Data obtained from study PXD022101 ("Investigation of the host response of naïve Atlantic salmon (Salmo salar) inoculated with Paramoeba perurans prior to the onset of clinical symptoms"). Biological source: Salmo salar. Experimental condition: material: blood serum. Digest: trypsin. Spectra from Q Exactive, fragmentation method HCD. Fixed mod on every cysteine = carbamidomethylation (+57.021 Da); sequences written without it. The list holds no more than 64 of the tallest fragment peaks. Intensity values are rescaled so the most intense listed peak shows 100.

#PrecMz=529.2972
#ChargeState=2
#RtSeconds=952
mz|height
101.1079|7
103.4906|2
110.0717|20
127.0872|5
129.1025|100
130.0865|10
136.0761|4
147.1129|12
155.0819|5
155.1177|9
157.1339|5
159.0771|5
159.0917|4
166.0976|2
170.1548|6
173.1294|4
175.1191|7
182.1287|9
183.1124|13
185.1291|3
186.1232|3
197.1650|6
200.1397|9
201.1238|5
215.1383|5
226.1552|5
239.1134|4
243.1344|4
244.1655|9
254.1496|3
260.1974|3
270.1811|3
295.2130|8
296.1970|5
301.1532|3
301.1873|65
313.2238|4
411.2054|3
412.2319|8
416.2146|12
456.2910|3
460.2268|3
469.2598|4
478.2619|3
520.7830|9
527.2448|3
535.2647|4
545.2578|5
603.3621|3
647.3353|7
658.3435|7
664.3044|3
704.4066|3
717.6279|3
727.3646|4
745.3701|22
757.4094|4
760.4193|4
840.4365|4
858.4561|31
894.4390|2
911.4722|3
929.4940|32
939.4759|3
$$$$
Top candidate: KALSLEDGPK (99%)
PTMs: none
Molecular formula: C46H80N12O16
Theoretical neutral mass: 1056.5815 Da
Share of listed intensity explained: 74%
From protein: Complement C5 isoform X1 (c5, A0A1S3PRG9)
Organism: Salmo salar
Measured neutral mass: 1056.580 Da
Residues whose order the peaks leave open: none
Fragment annotation: 101.1079 -> a1, 127.0872 -> int(GP-CO), 129.1025 -> y1-H2O, 130.0865 -> y1-NH3, 147.1129 -> y1, 155.0819 -> int(GP), 157.1339 -> int(AL-CO), 173.1294 -> int(LS-CO), 182.1287 -> b2-H2O, 183.1124 -> b2-NH3, 185.1291 -> int(AL), 200.1397 -> b2, 201.1238 -> int(LS), 215.1383 -> int(LE-CO), 226.1552 -> y2-H2O, 243.1344 -> int(LE), 244.1655 -> y2, 295.2130 -> b3-H2O, 296.1970 -> b3-NH3, 301.1873 -> y3, 313.2238 -> b3, 416.2146 -> y4, 520.7830 -> p-NH3++, 527.2448 -> y5-H2O, 545.2578 -> y5, 658.3435 -> y6, 727.3646 -> y7-H2O, 745.3701 -> y7, 757.4094 -> b7, 858.4561 -> y8, 929.4940 -> y9